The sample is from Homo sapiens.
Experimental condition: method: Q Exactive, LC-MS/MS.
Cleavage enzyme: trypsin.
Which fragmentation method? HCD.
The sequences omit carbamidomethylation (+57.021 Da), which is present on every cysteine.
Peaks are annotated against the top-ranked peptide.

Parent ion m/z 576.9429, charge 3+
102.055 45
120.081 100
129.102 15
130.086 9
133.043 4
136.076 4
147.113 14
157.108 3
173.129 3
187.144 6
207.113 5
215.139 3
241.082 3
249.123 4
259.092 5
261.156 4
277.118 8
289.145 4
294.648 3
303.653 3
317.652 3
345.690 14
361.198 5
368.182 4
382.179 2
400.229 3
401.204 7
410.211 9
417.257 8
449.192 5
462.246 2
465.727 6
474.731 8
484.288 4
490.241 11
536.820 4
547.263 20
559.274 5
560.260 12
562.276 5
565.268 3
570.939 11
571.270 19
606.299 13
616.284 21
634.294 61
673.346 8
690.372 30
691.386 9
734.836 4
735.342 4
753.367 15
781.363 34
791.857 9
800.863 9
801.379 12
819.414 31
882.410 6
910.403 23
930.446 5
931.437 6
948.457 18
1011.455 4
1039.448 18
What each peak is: 120.081 [F immonium]; 634.294 [b6]; 102.055 [E immonium]; 781.363 [b7]; 819.414 [y6]; 690.372 [y5]; 910.403 [b8]; 616.284 [b6-18]; 547.263 [b5]; 571.270 [prec-17^3]; 1039.448 [b9]; 948.457 [y7]; 753.367 [a7]; 129.102 [y1-18]; 147.113 [y1]; 345.690 [y5^2]; 606.299 [a6]; 560.260 [y4-17]; 570.939 [prec-18^3]; 490.241 [b4]; 130.086 [y1-17]; 791.857 [b13^2]; 410.211 [y6^2]; 417.257 [y3]; 277.118 [internal FE]; 474.731 [y7^2]; 673.346 [y5-17]; 401.204 [y6-18^2]; 465.727 [y7-18^2]; 931.437 [y7-17]; 882.410 [a8]; 930.446 [y7-18]; 361.198 [b3]; 559.274 [y4-18]; 259.092 [internal EE]; 735.342 [b12^2 isotope]; 261.156 [y2]; 133.043 [C(cam) immonium]; 734.836 [b12^2]; 1011.455 [a9]; 249.123 [internal FE-28]; 289.145 [y4^2]; 241.082 [internal EE-18]; 400.229 [y3-17]; 317.652 [b6^2]; 382.179 [b7-18^2]; 462.246 [a4]
Plausible peptides: {"RGFEGSFEELCRNK": "99%"}
Chemical formula: C73H113N23O24S; Theoretical neutral mass: 1727.8050 Da; Matched intensity: 89%; Bond coverage: 11 of 13; Species: Homo sapiens; Observed mass: 1727.807 Da; Order taken from the database: R1-F3